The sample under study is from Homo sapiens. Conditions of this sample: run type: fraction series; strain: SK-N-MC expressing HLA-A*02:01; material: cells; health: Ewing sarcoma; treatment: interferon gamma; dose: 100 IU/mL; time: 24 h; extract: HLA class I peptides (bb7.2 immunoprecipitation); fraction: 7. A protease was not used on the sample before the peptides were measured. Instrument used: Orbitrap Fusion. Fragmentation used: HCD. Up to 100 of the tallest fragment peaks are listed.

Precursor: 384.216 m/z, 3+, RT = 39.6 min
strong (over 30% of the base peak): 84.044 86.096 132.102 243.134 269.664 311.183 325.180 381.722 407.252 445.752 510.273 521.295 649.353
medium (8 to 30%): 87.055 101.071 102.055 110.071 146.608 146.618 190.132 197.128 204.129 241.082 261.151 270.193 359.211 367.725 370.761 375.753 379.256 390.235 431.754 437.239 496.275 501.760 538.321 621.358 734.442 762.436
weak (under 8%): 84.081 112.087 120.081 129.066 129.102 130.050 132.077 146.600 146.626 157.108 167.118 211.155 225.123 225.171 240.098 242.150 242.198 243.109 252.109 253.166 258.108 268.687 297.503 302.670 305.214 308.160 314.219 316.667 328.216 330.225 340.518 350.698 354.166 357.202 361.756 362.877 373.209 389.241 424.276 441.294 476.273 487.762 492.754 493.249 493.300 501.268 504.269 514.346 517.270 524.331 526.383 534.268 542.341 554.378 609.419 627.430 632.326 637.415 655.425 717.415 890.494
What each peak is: 132.102 -> y1, 270.193 -> b2, 407.252 -> b3, 204.129 -> b3++, 521.295 -> b4, 261.151 -> b4++, 649.353 -> b5, 325.180 -> b5++, 762.436 -> b6, 381.722 -> b6++, 890.494 -> b7, 445.752 -> b7++, 510.273 -> b8++, 243.134 -> y2-H2O, 253.166 -> b2-NH3, 389.241 -> b3-H2O, 504.269 -> b4-NH3, 632.326 -> b5-NH3, 316.667 -> b5-NH3++, 373.209 -> b6-NH3++, 437.239 -> b7-NH3++, 501.268 -> b8-H2O++, 501.760 -> b8-NH3++, 242.198 -> a2, 379.256 -> a3, 493.300 -> a4, 621.358 -> a5, 734.442 -> a6, 240.098 -> internal-QE-H2O, 242.150 -> internal-QL, 243.109 -> internal-NQ, 252.109 -> internal-HN, 258.108 -> internal-QE, 493.249 -> internal-LHNQ, 84.044 -> Imm-E-H2O, 86.096 -> Imm-L/I, 87.055 -> Imm-N, 101.071 -> Imm-Q, 102.055 -> Imm-E, 110.071 -> Imm-H, 112.087 -> Imm-R-NH3
Likeliest peptide: RLHNQLQEL (0.99)
PTMs: none
Molecular formula: C49H83N17O15
Monoisotopic mass: 1149.6255 Da
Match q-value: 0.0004
Protein match: Kinesin-like protein KIFC1 (KIFC1, Q9BW19)
Residues: 299-307
Observed mass: 1149.626 Da
Order not shown by the fragments: R1-L2